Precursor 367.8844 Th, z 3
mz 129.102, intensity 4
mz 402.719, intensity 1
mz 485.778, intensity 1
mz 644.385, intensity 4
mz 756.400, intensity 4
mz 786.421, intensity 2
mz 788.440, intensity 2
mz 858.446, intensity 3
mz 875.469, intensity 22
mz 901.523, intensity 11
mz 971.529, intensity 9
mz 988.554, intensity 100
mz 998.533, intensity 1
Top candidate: ISKERERAL
Posterior probability: 50%
Other possibilities: ISKERERAI 50%
Leucine and isoleucine cannot be told apart here.
Peak labels (top candidate):
- b8^2, 485.778
- y5, 644.385
- y6-NH3, 756.400
- y7, 901.523
- y8-NH3, 971.529
- y8, 988.554

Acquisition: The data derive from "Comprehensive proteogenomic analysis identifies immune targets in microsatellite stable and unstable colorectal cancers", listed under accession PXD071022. The sample comes from Homo sapiens. Protease digestion: not performed. Measured on Orbitrap Ascend.